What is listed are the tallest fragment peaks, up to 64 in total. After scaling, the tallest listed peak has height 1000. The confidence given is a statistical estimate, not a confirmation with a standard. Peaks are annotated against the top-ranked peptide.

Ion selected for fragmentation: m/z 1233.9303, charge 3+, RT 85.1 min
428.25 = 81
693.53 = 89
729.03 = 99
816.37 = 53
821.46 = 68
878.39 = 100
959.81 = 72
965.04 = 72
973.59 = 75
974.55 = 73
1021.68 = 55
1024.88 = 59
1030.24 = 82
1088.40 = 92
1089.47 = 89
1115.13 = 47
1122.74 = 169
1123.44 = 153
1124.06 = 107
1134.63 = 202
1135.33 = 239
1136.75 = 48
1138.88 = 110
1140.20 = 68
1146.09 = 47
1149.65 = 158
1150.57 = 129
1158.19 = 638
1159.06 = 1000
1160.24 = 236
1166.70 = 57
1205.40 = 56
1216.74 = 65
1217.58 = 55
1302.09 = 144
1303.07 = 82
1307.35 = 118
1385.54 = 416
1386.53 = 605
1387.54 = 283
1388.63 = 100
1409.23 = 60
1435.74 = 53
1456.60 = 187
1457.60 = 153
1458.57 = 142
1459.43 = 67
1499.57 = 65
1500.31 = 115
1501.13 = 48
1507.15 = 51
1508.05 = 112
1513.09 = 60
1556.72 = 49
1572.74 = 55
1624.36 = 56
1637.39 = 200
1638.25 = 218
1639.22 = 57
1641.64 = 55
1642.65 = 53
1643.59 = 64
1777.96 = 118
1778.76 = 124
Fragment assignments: [(428.25, "y4"), (1385.54, "y12"), (693.53, "y12++"), (1456.60, "y13 +A"), (729.03, "y13++"), (1641.64, "y15 +GQ"), (821.46, "y15++"), (878.39, "y16++ +L"), (959.81, "y17++ +Y"), (1146.09, "y20++ +DEE"), (973.59, "b17++"), (1030.24, "b18++ +L"), (1122.74, "b20++ +GQ"), (1158.19, "b21++ +A"), (1508.05, "b27++"), (1088.40, "y9 or y19++"), (1457.60, "y13 isotope"), (1642.65, "y15 isotope")]
Match: VMTILDVLSNHSVDEEYLGQAPEASWEEEPAIK
Posterior probability: 90%
Formula: C163H251N39O57S
Calculated mass: 3698.7662 Da
Error: +0.8 ppm
Share of listed intensity explained: 30%
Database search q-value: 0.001

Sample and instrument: The proteins were cleaved with trypsin. Fragmented using CID. Low-resolution MS/MS; allow 0.5 m/z on fragment masses.